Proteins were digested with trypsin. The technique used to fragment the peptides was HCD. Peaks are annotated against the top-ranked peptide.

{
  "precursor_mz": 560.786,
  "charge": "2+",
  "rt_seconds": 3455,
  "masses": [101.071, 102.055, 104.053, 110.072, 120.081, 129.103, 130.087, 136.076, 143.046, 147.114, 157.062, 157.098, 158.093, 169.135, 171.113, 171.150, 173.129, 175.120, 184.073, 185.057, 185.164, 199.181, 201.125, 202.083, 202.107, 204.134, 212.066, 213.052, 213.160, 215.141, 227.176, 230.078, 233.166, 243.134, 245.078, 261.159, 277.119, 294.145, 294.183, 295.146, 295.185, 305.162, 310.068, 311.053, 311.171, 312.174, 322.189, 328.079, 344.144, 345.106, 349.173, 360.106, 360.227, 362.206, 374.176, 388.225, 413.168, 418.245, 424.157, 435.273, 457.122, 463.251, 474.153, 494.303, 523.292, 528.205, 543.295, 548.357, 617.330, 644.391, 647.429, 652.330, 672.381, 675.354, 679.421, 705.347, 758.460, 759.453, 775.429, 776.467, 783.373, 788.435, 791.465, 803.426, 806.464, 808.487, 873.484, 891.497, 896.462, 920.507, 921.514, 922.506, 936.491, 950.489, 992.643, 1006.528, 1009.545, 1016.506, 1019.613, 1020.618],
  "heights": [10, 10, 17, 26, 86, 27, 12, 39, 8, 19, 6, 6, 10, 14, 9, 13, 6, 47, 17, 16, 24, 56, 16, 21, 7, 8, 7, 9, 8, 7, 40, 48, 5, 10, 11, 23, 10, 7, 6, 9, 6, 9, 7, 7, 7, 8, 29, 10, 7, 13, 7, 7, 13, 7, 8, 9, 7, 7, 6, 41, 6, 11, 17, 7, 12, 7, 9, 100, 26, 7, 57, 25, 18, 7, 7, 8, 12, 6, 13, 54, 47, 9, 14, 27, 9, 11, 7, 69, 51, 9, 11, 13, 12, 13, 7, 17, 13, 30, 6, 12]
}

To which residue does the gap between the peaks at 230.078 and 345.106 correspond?
The difference is 115.028, which corresponds to aspartate (D), residue mass 115.027.

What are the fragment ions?
y1 +R 175.120; y2 +F 322.189; y3 +L 435.273; y4 +I 548.357; y5 +V 647.429; y6 +E 776.467; y7 +D 891.497; y8 +D 1006.528; b2 +ND 230.078; b3 +D 345.106; b4 +E 474.153; y1-NH3 158.093; y2-NH3 305.162; y3-NH3 418.245; y6-H2O 758.460; y7-H2O 873.484; b2-H2O 212.066; b2-NH3 213.052; b3-NH3 328.079; b4-NH3 457.122; a2 202.083; internal-DEV 344.144; internal-DDE 360.106; E immonium 102.055; F immonium 120.081

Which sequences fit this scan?
NDDEVILFR
Confidence in the match: almost certain

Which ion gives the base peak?
Assignment for m/z 548.357: y4, i.e. the last 4 residues (ILFR), charge 1+.

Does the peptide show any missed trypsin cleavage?
Zero.

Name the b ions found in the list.
b2, b3 and b4.

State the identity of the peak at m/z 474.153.
The peak at m/z 474.153 belongs to b4, i.e. the first 4 residues (NDDE), charge 1+.